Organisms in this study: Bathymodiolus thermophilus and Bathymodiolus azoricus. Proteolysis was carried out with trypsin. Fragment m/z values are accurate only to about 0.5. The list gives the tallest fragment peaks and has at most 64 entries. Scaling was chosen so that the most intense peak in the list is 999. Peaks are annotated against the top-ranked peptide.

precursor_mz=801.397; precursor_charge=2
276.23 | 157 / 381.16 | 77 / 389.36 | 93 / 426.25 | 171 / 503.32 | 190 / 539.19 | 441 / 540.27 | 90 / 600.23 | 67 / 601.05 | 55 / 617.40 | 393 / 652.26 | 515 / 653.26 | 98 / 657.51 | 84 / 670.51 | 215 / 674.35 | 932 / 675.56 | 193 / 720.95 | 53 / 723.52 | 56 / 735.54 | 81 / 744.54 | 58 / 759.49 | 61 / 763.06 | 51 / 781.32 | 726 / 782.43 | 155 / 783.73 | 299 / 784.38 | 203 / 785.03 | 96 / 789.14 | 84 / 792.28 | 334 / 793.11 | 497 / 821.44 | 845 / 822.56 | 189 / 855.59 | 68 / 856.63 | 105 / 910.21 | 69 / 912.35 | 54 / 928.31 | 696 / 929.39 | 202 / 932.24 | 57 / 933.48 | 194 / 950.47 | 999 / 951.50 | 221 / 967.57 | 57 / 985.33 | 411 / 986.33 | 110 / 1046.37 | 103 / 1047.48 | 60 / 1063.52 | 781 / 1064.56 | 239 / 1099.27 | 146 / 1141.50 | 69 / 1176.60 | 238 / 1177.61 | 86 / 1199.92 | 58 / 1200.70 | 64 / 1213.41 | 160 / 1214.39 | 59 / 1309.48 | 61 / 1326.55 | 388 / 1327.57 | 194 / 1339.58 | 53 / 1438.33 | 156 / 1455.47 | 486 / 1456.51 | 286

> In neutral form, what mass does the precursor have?
First m/z − 1.00728, then × 2: 1600.779 Da.

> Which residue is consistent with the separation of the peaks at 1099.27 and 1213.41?
A residue mass of 114.04, that of asparagine (N), matches the observed gap of 114.14.

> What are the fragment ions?
276.23 = y2 +EK; 389.36 = y3 +L; 503.32 = y4 +N; 617.40 = y5 +N; 674.35 = y6 +G; 821.44 = y7 +F; 950.47 = y8 +E; 1063.52 = y9 +I; 1176.60 = y10 +I; 1339.58 = y11 +Y; 670.51 = y11++; 426.25 = b3 +DFY; 539.19 = b4 +I; 652.26 = b5 +I; 781.32 = b6 +E; 928.31 = b7 +F; 985.33 = b8 +G; 1099.27 = b9 +N; 1213.41 = b10 +N; 1326.55 = b11 +L; 1455.47 = b12 +E; 600.23 = y5-NH3; 932.24 = y8-H2O; 933.48 = y8-NH3; 1046.37 = y9-NH3; 910.21 = b7-H2O; 967.57 = b8-H2O; 1309.48 = b11-NH3; 792.28 = precursor-H2O++; 540.27 = b4 13C; 653.26 = b5 13C; 782.43 = b6 13C; 822.56 = y7 13C; 929.39 = b7 13C; 951.50 = y8 13C; 986.33 = b8 13C; 1047.48 = y9-NH3 13C; 1064.56 = y9 13C; 1177.61 = y10 13C; 1214.39 = b10 13C; 1327.57 = b11 13C; 1456.51 = b12 13C

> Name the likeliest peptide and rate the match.
1. DFYIIEFGNNLEK [secure, 99%]

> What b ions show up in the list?
b3, b4, b5, b6, b7, b8, b9, b10, b11 and b12.

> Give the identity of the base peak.
That's y8 at m/z 950.47, in other words the last 8 residues (EFGNNLEK), charge 1+.

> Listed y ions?
y2, y3, y4, y5, y6, y7, y8, y9, y10 and y11.